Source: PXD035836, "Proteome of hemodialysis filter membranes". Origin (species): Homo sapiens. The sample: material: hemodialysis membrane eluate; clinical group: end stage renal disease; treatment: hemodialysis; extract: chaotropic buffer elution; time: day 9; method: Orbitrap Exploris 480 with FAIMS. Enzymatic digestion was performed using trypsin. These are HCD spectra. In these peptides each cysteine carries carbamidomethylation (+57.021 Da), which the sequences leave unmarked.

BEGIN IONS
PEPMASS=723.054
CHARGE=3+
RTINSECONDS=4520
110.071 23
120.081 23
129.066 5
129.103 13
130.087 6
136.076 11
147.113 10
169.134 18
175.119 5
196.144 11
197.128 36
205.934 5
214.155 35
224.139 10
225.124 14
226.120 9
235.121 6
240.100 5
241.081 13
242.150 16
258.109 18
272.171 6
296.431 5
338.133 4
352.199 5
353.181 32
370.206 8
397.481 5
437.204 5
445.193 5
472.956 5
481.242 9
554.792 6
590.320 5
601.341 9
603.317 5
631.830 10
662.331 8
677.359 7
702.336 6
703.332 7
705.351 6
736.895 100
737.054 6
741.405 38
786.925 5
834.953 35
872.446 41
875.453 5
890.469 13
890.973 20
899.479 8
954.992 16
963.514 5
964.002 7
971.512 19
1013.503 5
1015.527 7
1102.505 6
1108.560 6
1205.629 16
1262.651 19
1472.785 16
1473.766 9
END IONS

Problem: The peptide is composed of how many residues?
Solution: Residues: 19.

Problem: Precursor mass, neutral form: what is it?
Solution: Multiplying (m/z − 1.00728) by 3 gives a neutral mass of 2166.140 Da.

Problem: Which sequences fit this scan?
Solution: QLQEPVPLGPHVMPVCLPR - secure

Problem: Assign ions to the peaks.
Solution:
* 110.071 = immonium H
* 169.134 = int. PV-CO
* 175.119 = y1+
* 197.128 = int. PV
* 214.155 = a2+
* 224.139 = b2-H2O+
* 225.124 = b2-NH3+
* 235.121 = int. PH
* 242.150 = b2+
* 258.109 = int. QE
* 272.171 = y2+
* 352.199 = b3-H2O+
* 353.181 = b3-NH3+
* 370.206 = b3+
* 481.242 = b4-H2O+
* 554.792 = y9++
* 601.341 = int. PLGPHV
* 603.317 = y10++
* 631.830 = y11++
* 677.359 = b6-H2O+
* 736.895 = y13++
* 741.405 = y6+
* 834.953 = y15++
* 872.446 = y7+
* 890.469 = y16-H2O++
* 890.973 = y16-NH3++
* 899.479 = y16++
* 954.992 = y17-NH3++
* 963.514 = y17++
* 971.512 = y8+
* 1205.629 = y10+
* 1262.651 = y11+
* 1472.785 = y13+

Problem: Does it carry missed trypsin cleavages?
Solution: No site was missed.

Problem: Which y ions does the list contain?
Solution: y1, y2, y6, y7, y8, y9, y10, y11, y13, y15, y16 and y17.

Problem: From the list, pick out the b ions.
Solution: b2 and b3.